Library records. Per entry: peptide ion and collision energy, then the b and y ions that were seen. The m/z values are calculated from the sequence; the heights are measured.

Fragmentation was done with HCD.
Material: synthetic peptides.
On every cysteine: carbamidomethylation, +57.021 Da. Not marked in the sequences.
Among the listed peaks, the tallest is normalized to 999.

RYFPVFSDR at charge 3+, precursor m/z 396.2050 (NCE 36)
175.119 ; intensité 310 [y1]
290.146 ; intensité 40 [y2]
320.172 ; intensité 240 [b2]
377.178 ; intensité 180 [y3]
449.235 ; intensité 30 [b7^2]
467.240 ; intensité 999 [b3]
524.246 ; intensité 480 [y4]
623.315 ; intensité 60 [y5]
663.361 ; intensité 40 [b5]

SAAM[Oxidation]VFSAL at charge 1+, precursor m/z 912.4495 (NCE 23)
377.149 ; intensité 340 [b4]
437.239 ; intensité 50 [y4]
476.217 ; intensité 919 [b5]
536.308 ; intensité 60 [y5]
623.286 ; intensité 919 [b6]
683.343 ; intensité 100 [y6]
710.318 ; intensité 539 [b7]
754.380 ; intensité 60 [y7]
781.355 ; intensité 999 [b8]

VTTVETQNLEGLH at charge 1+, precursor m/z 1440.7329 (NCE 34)
156.077 ; intensité 999 [y1]
201.123 ; intensité 130 [b2]
269.161 ; intensité 130 [y2]
302.171 ; intensité 180 [b3]
326.182 ; intensité 460 [y3]
401.239 ; intensité 110 [b4]
455.225 ; intensité 320 [y4]
530.282 ; intensité 170 [b5]
568.309 ; intensité 330 [y5]
631.330 ; intensité 100 [b6]
682.352 ; intensité 350 [y6]
759.388 ; intensité 120 [b7]
810.410 ; intensité 60 [y7]
873.431 ; intensité 120 [b8]
911.458 ; intensité 220 [y8]
986.515 ; intensité 170 [b9]
1040.501 ; intensité 120 [y9]